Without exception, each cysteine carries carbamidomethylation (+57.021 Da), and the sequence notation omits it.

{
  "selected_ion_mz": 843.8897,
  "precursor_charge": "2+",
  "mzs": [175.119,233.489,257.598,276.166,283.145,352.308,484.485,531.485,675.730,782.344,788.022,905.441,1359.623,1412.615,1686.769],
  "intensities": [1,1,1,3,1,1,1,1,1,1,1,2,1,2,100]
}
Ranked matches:
1. YFAREDNELGSETR | tentative
Ion assignments: 1686.769 -> parent | 276.166 -> y2 | 905.441 -> y8 | 1359.623 -> y12-NH3 | 283.145 -> a2 | 782.344 -> b6 | 175.119 -> y1

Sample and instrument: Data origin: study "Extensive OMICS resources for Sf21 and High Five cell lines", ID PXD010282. Organisms in this study: Spodoptera frugiperda and Trichoplusia ni. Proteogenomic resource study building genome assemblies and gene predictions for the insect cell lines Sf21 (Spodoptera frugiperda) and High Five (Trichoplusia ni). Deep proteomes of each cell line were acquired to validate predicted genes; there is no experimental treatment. Recorded for this sample: strain: High Five; material: cells; extract: tryptic peptides, high pH reversed-phase prefractionated; method: MaxQuant Andromeda peak list, HCD FTMS. Cleavage enzyme: trypsin. Fragments with a clear isotope pattern were recalculated as singly charged ions.